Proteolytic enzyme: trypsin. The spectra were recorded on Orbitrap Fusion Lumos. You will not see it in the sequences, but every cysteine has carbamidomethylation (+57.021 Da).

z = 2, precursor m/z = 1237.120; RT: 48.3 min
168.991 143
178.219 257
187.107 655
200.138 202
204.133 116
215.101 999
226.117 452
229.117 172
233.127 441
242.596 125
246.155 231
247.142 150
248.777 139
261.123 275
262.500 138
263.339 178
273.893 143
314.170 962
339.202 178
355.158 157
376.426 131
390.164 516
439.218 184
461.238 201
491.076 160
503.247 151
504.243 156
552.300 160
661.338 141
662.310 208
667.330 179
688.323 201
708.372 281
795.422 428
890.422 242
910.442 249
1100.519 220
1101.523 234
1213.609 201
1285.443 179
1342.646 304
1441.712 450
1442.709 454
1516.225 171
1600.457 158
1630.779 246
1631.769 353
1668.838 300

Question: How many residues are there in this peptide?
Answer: Residues: 21.

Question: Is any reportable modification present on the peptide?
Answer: Modified: yes (oxidation to kynurenine on W14).

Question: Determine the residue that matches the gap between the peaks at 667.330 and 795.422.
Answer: Gap 128.092: lysine (K), residue mass 128.095.

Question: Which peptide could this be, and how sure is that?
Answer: {"DVVFSSAVNIVEIW[+3.9949]DKDLYEK": "good, 90%"}

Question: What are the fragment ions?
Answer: a2 187.107 | b2 215.101 | VE internal 229.117 | VF internal 247.142 | b3 314.170 | y3 439.218 | b4 461.238 | y4 552.300 | y5 667.330 | b7-H2O 688.323 | y6 795.422 | y7 910.442 | y8 1100.519 | y8 13C 1101.523 | y9 1213.609 | y10 1342.646 | y11 1441.712 | y11 13C 1442.709 | y13 1668.838

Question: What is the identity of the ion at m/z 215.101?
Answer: You are looking at b2 at m/z 215.101, which corresponds to the first 2 residues (DV), charge 1+.

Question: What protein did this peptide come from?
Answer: Transcriptional regulator MraZ (mraZ, A5FIZ3), residues 91 to 111.

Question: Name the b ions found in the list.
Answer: b2, b3 and b4.